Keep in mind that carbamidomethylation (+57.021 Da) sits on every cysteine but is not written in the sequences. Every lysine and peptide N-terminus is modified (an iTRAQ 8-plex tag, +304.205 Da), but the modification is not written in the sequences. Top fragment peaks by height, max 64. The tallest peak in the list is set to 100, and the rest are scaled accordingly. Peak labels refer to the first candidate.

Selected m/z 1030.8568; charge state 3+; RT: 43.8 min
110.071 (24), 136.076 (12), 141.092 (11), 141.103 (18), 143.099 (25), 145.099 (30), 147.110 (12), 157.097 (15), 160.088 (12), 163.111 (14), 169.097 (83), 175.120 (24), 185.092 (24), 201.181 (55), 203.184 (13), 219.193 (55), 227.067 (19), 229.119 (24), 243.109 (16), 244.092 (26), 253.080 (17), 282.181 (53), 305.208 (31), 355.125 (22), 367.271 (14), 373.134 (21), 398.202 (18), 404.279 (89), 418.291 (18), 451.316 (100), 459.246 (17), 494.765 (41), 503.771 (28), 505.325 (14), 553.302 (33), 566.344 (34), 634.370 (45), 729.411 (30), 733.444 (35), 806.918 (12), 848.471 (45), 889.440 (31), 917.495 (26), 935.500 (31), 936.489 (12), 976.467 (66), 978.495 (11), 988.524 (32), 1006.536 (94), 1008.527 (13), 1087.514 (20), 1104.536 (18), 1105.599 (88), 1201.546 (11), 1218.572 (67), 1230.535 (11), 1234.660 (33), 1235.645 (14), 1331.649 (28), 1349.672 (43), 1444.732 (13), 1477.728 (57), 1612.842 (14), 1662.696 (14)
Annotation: {"y1": 451.316, "y2": 566.344, "y3": 729.411, "y4": 889.440, "y5": 976.467, "y6": 1104.536, "y7": 1218.572, "y8": 1331.649, "y9": 1444.732, "y11": 1612.842, "y11++": 806.918, "b1": 404.279, "b2": 505.325, "b3": 634.370, "b4": 733.444, "b5": 848.471, "b6": 935.500, "b7": 1006.536, "b8": 1105.599, "b9": 1234.660, "b10": 1349.672, "b11": 1477.728, "y6-NH3": 1087.514, "y7-NH3": 1201.546, "b6-H2O": 917.495, "b7-H2O": 988.524, "int(PA-CO)": 141.103, "int(PA)": 169.097, "int(EV)": 229.119, "int(NQ)": 243.109, "int(DQ)": 244.092, "int(PAL)": 282.181, "int(EDQ-H2O)": 355.125, "int(EDQ)": 373.134, "Y immonium": 136.076}
ID: VTEVN(+0.98)SAVEDQPALINQSCYDK at M+1
P(correct): 0.90
Lower-ranked matches: none
Modified residues: deamidation on N5; Elemental formula: C118[13C]14H213N33[15N]2O47S; Theoretical neutral mass: 3088.5484 Da; Matched intensity: 68%

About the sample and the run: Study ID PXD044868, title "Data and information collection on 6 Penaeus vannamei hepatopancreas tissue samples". The sample was sourced from Penaeus vannamei. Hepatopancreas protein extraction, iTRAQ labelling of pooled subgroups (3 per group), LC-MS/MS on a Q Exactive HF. The sample: material: hepatopancreas; treatment: white spot syndrome virus infection; time: 12 h post infection. Proteins were subjected to digestion with trypsin. Spectra were acquired on Q Exactive HF.